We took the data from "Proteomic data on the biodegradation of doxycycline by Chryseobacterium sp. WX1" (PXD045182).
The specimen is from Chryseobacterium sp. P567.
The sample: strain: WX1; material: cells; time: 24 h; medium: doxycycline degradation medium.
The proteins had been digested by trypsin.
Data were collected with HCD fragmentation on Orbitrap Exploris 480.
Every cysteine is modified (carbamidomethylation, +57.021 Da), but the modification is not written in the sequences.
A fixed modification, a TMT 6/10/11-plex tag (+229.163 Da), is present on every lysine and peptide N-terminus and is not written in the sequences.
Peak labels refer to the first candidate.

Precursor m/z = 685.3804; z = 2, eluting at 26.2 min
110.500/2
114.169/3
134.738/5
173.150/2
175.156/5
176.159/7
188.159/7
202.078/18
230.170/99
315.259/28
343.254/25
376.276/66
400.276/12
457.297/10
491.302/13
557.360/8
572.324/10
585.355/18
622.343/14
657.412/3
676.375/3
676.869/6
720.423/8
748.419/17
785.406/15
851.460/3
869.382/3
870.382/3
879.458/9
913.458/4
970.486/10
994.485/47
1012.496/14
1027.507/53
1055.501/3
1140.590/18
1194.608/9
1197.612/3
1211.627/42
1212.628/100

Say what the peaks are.
230.170	cleaved tag
315.259	a1
343.254	b1
376.276	y1
400.276	b2
457.297	b3
491.302	y2
557.360	a4
585.355	b4
622.343	y3
676.375	p-H2O++
676.869	p-NH3++
720.423	a5
748.419	b5
785.406	y4
851.460	a6
879.458	b6
913.458	y5
970.486	y6
994.485	b7
1027.507	y7

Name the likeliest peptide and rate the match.
#1 IGGQYMDK (0.99)

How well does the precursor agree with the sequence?
Against the calculated m/z of 685.3811, the error is -1.1 ppm.

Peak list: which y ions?
y1, y2, y3, y4, y5, y6 and y7.

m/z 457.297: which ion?
m/z 457.297 is b3: the first 3 residues (IGG), charge 1+.

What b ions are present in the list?
b1, b2, b3, b4, b5, b6 and b7.